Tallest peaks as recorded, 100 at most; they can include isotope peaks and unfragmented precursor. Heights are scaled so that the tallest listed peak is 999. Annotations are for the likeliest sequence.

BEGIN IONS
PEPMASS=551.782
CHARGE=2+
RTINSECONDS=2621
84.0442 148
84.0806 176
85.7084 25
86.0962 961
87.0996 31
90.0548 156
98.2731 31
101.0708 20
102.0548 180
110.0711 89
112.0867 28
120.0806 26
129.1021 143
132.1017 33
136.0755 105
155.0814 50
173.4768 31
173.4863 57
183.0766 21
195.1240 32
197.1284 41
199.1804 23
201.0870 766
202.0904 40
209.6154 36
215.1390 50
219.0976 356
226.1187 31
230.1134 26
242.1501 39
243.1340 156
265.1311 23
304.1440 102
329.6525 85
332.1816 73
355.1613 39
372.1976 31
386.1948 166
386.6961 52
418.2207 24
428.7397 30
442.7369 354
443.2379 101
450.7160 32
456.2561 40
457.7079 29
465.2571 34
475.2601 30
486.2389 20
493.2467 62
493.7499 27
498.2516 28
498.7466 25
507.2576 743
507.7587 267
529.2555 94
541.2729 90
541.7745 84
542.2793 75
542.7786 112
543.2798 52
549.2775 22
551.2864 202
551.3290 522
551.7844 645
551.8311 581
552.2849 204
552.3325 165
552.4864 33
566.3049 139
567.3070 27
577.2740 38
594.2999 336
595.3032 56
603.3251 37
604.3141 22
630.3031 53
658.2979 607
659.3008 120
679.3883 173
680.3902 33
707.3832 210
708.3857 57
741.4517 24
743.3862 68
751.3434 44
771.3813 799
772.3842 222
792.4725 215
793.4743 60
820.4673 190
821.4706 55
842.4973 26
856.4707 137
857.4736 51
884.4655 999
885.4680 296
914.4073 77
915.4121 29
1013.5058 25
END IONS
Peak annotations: 90.05 y1+ +A, 219.10 y2+ +E, 332.18 y3+ +I, 304.14 b2+ +RM[Oxidation], 529.26 b4+ +PQ, 265.13 b4++, 658.30 b5+ +E, 329.65 b5++, 771.38 b6+ +L, 386.19 b6++, 884.47 b7+ +I, 442.74 b7++, 1013.51 b8+ +E, 507.26 b8++, 201.09 y2-H2O+, 465.26 b4-CH4SO+, 594.30 b5-CH4SO+, 707.38 b6-CH4SO+, 820.47 b7-CH4SO+, 498.25 b8-H2O++, 498.75 b8-NH3++, 630.30 a5+, 743.39 a6+, 856.47 a7+, 542.78 precursor-H2O++, 551.78 precursor++, 215.14 EL-CO internal, 226.12 PQ internal, 243.13 EL internal, 355.16 PQE internal, 84.04 Imm-E-H2O, 86.10 Imm-L/I, 101.07 Imm-Q, 102.05 Imm-E, 112.09 Imm-R-NH3, 87.10 Imm-L/I isotope, 202.09 y2-H2O+ isotope, 386.70 b6++ isotope, 443.24 b7++ isotope, 507.76 b8++ isotope, 543.28 precursor-H2O++ isotope, 552.28 precursor++ isotope, 595.30 b5-CH4SO+ isotope, 659.30 b5+ isotope, 708.39 b6-CH4SO+ isotope, 772.38 b6+ isotope, 821.47 b7-CH4SO+ isotope, 857.47 a7+ isotope, 885.47 b7+ isotope
Candidates, best first: {"RM[Oxidation]PQELIEA": "almost certain, 99%"}
Modified residues: oxidation on M2 | Calculated monoisotopic mass: 1101.5488 Da | Bonds covered: 6 of 8 | From protein: Elongator complex protein 4 (ELP4, Q96EB1) | Precursor neutral mass: 1101.549 Da | Order not shown by the fragments: R1-M2, P3-Q4

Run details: Species: Homo sapiens. Enzyme field: none; sample not digested. The instrument was Orbitrap Fusion, and the fragmentation method was HCD.